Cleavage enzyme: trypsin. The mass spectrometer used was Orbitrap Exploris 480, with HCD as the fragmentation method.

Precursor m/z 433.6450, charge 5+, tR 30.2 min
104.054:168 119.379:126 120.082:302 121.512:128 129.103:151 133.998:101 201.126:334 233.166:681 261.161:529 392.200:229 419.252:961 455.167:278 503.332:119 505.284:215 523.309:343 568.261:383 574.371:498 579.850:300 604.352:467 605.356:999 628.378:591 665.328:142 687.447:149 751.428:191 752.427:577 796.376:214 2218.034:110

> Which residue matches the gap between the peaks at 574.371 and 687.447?
The two peaks differ by 113.076; this matches leucine or isoleucine (L/I), residue mass 113.084.

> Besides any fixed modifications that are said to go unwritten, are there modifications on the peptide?
The answer is no.

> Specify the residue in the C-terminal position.
Residue: arginine (R).

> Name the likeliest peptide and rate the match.
* MDHALLDLPLDDKIALSKR (99%)

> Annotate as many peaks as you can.
imm M 104.054, internal LS 201.126, y11³⁺ 419.252, b4 455.167, y4 503.332, y9²⁺ 523.309, b5 568.261, y5 574.371, y10²⁺ 579.850, y11²⁺ 628.378, y6 687.447, b7 796.376
Probably mixed in: IFVLGMGK (2+), giving b2 261.161, y4 392.200, y5 505.284, y6 604.352, y7 751.428